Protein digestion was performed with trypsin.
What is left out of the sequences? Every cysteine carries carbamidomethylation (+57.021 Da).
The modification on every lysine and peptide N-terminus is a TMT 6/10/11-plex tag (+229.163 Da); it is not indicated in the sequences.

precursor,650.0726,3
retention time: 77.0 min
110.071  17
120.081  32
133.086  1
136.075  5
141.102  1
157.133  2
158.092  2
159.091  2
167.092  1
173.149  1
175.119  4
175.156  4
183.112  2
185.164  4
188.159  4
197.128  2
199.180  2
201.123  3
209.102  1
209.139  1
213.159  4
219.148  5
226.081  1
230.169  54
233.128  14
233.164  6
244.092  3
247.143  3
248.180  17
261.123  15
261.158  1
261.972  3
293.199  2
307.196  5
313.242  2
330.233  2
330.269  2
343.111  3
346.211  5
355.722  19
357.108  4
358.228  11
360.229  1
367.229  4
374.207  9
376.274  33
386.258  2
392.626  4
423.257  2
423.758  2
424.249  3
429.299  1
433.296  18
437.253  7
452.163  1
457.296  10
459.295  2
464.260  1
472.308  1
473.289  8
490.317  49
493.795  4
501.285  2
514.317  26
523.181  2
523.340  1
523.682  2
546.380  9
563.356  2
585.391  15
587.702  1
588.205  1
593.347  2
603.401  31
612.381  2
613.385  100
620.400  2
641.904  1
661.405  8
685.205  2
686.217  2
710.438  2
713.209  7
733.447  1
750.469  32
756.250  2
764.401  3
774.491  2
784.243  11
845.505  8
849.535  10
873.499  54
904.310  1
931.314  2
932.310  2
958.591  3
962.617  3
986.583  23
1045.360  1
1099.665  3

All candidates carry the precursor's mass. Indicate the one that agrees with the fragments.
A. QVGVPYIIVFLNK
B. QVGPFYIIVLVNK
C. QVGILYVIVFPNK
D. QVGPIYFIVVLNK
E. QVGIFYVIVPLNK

A, which is QVGVPYIIVFLNK.

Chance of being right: 0.99
Peak labels: 376.274 (y1 +K), 490.317 (y2 +N), 603.401 (y3 +L), 750.469 (y4 +F), 849.535 (y5 +V), 962.617 (y6 +I), 358.228 (b1 +Q), 457.296 (b2 +V), 514.317 (b3 +G), 613.385 (b4 +V), 710.438 (b5 +P), 873.499 (b6 +Y), 986.583 (b7 +I), 1099.665 (b8 +I), 472.308 (y2-H2O), 473.289 (y2-NH3), 585.391 (y3-H2O), 733.447 (y4-NH3), 367.229 (y4-NH3++), 330.233 (a1), 429.299 (a2), 845.505 (a6), 958.591 (a7), 185.164 (int. IV-CO), 197.128 (int. VP), 213.159 (int. IV), 219.148 (int. VF-CO), 233.128 (int. PY-CO), 233.164 (int. FL-CO), 247.143 (int. VF), 261.123 (int. PY), 261.158 (int. FL), 360.229 (int. IVF), 374.207 (int. PYI), 120.081 (F immonium), 136.075 (Y immonium), 230.169 (cleaved tag)